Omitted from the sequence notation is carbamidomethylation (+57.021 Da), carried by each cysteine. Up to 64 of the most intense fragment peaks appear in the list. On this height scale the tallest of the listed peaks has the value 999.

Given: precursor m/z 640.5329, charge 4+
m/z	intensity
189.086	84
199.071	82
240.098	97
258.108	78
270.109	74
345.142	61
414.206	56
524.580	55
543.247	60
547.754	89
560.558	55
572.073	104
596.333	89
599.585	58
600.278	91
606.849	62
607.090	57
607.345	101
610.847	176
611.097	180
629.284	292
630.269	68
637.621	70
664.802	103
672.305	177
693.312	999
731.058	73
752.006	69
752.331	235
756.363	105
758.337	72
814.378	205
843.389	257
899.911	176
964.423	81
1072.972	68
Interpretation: ASEQESEGNK[GG]GAYGGHSGAASEGHK
P(correct): 90%
Formula: C102H155N35O43
Calculated monoisotopic mass: 2558.1018 Da
Precursor mass error: +0.3 ppm
Share of listed intensity explained: 63%
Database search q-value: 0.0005
Source protein: AT-rich interactive domain-containing protein 5B (Arid5b, Q8BM75)
Position in protein: 1046-1070
Measured neutral mass: 2558.102 Da
Marked peaks: y8 756.363 | y9 843.389 | y12^2+ 547.754 | y13^2+ 629.284 | y14^2+ 664.802 | y15^2+ 693.312 | y16^2+ 814.378 | y16^3+ 543.247 | y18^2+ 899.911 | y18^3+ 600.278 | y19^2+ 964.423 | y20^3+ 672.305 | b3-18 270.109 | int EQ-18 240.098 | int EQ 258.108 | int SEQ 345.142 | int GNK[GG] 414.206

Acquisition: Species sampled: Mus musculus. Sample conditions: material: macrophages; treatment: vehicle (PBS); extract: K-ε-GG ubiquitin remnant peptide enrichment. Protease used: trypsin. Data were collected with HCD fragmentation on Q Exactive.